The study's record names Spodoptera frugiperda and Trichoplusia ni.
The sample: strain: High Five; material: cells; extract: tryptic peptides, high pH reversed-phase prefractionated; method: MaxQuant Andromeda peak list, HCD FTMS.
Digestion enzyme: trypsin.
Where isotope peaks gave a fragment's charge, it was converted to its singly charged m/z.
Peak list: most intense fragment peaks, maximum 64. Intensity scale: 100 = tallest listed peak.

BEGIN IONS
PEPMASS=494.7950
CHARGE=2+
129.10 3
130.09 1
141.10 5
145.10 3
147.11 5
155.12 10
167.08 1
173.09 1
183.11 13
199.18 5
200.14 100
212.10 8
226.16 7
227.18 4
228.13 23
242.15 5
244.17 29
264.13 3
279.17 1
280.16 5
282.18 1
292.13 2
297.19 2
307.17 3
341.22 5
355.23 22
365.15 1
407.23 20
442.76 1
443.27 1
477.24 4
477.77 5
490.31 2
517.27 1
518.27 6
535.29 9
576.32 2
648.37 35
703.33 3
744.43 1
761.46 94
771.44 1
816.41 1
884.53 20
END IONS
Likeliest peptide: NILLQYPK - confident
Mods: none
Mass error: +0.1 ppm
Matched intensity: 78%
Cleavages seen: 6 of 7
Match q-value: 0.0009
Order not fixed by the main ion series: N1-I2
Peak annotations:
- y1-H2O, 129.10
- y1-NH3, 130.09
- y1, 147.11
- internal IL-CO, 199.18
- a2, 200.14
- y2-H2O, 226.16
- internal IL, 227.18
- b2, 228.13
- internal LQ, 242.15
- y2, 244.17
- internal QY-CO, 264.13
- internal QY, 292.13
- b3, 341.22
- internal LLQ, 355.23
- y3, 407.23
- y4-H2O, 517.27
- y4, 535.29
- y5, 648.37
- y6-NH3, 744.43
- y6, 761.46